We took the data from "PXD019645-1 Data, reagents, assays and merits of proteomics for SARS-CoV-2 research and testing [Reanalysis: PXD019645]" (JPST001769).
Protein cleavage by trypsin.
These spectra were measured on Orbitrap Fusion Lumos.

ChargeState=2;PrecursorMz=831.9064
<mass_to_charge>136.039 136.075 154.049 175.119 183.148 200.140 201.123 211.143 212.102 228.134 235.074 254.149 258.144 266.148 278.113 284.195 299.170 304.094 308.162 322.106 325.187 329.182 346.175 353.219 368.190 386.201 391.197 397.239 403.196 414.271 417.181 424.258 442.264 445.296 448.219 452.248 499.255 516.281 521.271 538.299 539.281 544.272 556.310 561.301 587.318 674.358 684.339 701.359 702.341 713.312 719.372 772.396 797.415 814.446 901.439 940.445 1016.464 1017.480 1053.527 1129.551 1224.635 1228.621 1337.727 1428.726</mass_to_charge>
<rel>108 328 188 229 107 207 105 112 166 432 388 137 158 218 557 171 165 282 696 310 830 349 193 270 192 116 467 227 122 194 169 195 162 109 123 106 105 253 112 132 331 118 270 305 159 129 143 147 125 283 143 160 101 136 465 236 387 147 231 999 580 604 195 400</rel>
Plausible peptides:
* SM(ox)SLVLDEFYSSLR (prob. 95%)
PTMs: oxidation on M2; Precursor mass error: +0.7 ppm; Explained intensity: 29%; Backbone bonds with an ion: 8 of 13; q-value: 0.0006; Neutral mass: 1661.798 Da; Residues the ladder does not order: S1-M2, F9-L13
Matched peaks: 136.08 -> immonium Y; 175.12 -> y1; 235.07 -> b2; 304.09 -> b3-H2O; 322.11 -> b3; 417.18 -> b4-H2O; 772.40 -> y6; 901.44 -> y7; 1016.46 -> y8; 1129.55 -> y9; 1228.62 -> y10; 1428.73 -> y12